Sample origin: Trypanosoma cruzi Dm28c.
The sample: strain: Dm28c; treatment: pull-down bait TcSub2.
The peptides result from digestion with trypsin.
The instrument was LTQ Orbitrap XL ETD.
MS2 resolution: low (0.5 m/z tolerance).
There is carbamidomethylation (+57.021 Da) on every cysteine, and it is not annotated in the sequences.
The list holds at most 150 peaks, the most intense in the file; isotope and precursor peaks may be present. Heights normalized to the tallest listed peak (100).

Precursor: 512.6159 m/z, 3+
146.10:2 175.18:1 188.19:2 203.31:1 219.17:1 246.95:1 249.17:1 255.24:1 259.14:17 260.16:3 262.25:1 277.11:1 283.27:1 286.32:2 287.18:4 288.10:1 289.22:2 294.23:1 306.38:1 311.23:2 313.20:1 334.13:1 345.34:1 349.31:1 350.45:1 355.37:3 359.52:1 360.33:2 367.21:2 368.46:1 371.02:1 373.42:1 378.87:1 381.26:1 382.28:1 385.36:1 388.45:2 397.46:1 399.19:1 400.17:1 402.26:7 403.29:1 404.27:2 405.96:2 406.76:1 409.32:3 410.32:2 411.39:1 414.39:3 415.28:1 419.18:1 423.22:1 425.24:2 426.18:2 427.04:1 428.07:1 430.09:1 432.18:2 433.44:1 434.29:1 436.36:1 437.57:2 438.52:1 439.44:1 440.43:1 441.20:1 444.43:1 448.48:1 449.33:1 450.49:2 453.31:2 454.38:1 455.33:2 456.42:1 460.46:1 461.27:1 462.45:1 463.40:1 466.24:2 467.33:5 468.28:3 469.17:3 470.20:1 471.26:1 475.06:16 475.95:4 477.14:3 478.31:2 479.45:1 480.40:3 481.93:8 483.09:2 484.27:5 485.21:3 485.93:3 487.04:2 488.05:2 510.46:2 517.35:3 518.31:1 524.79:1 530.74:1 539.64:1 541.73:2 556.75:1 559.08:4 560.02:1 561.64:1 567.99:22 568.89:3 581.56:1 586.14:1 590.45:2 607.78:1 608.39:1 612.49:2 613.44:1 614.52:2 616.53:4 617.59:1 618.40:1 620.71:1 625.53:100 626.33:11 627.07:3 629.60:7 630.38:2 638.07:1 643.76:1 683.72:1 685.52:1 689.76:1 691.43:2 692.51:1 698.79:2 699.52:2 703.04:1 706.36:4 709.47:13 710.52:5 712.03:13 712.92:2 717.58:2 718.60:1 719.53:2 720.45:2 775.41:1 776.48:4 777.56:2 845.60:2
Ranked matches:
1) (+26.02)-LFDDGPRPPIVQR (0.65)
Precursor neutral mass: 1534.826 Da
Annotation: 625.53 y11++, 567.99 y10++ or b10++, 259.14 a2 or b4++, 709.47 y6, 481.93 y8++, 710.52 y6 M+1, 287.18 b2, 355.37 y6++, 414.39 b7++, 517.35 b4, 518.31 b4 M+1